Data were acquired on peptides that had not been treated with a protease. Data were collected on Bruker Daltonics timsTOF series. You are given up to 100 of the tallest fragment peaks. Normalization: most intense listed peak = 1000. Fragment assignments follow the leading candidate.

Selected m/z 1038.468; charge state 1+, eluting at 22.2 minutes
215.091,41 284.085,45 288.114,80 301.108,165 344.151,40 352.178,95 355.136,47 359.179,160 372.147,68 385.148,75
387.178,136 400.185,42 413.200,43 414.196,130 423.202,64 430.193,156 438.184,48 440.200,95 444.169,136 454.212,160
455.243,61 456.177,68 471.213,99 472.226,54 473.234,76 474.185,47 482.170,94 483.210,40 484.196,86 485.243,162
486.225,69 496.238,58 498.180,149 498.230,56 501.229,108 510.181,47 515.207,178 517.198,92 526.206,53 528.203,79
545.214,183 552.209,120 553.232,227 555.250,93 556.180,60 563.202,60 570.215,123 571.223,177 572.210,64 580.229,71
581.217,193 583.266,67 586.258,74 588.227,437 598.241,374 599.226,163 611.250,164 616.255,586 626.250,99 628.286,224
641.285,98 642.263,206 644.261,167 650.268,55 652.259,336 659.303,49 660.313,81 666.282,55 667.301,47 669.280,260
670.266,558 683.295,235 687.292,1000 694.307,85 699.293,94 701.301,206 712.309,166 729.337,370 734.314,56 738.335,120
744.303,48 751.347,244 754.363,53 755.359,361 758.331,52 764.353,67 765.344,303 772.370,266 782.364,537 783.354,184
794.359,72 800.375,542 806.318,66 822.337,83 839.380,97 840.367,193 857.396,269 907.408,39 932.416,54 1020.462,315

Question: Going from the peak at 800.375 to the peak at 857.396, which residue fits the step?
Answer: They sit 57.021 apart, and that matches glycine (G) (residue mass 57.021).

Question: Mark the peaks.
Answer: b3 +ATD = 288.114, b5 +VN = 501.229, b6 +D = 616.255, b7 +A = 687.292, b8 +L = 800.375, b9 +G = 857.396, b5-17 = 484.196, b6-18 = 598.241, b6-17 = 599.226, b7-18 = 669.280, b7-17 = 670.266, b8-18 = 782.364, b8-17 = 783.354, b9-18 = 839.380, b9-17 = 840.367, a5 = 473.234, a7 = 659.303, a8 = 772.370, parent-18 = 1020.462, internal-NDA = 301.108, internal-VNDA = 400.185, internal-NDAL = 414.196, internal-TDVN = 430.193, internal-DVND = 444.169

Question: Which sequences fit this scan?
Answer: ATDVNDALGY, secure